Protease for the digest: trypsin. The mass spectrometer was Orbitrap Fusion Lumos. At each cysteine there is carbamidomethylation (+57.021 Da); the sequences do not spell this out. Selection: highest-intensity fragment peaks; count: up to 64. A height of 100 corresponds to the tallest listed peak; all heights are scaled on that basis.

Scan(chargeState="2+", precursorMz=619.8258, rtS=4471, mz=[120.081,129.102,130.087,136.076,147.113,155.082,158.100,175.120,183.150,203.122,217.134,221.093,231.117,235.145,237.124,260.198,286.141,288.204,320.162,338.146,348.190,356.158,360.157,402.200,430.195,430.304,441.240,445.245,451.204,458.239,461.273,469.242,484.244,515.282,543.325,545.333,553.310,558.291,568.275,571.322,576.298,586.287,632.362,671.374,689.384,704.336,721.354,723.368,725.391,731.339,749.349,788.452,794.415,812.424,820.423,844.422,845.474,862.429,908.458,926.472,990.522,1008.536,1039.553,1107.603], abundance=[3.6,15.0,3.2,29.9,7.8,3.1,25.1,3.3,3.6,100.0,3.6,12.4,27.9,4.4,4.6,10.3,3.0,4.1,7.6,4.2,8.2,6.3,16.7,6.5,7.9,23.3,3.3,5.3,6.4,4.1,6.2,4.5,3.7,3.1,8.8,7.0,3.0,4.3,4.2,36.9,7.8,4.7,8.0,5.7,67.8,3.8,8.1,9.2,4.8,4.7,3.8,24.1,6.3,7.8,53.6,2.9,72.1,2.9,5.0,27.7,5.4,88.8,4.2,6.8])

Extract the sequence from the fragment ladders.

From precursor m/z 619.8258 and charge 2+, the neutral mass comes to 1237.637 Da.

y ladder from the C-terminus, baseline water + proton = 19.018:
y1 147.113: +128.095 = K
y2 260.198: +113.085 = L/I
y4 430.304: +170.106 = perhaps A + V, or G + L/I (order unknown)
y5 545.333: +115.029 = D
y6 632.362: +87.029 = S
y7 689.384: +57.022 = G
y8 788.452: +99.068 = V
y9 845.474: +57.022 = G
y10 1008.536: +163.062 = Y
y11 1107.603: +99.067 = V
From: last y ion; to: whole peptide (MH+); difference: 131.04 = M

In the b series, reading runs from the N-terminus and begins at a proton (1.007):
b2 231.117: +230.110 = perhaps E + T, or M + V (order unknown)
b4 451.204: +220.087 = perhaps G + Y (order unknown)

These singly charged ions give only part of the sequence: MVYGVGSD[170.106 Da]LK. Leu and Ile weigh the same, so both are written L.

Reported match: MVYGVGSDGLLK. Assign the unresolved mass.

170.106 Da is GL, whose residues add up to 170.106.
The whole peptide comes to 1237.638 Da, against 1237.637 measured.

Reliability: near certain
Marked peaks:
a2: 203.122
y10: 1008.536
y9: 845.474
y7: 689.384
imm. Y: 136.076
b2: 231.117
y8: 788.452
y4: 430.304
y1-H2O: 129.102
int YG: 221.093
y2: 260.198
y6: 632.362
y1: 147.113
int VYG: 320.162
y5: 545.333
y11: 1107.603
b4: 451.204
y7-H2O: 671.374
y10-H2O: 990.522
y1-NH3: 130.087
int DGL: 286.141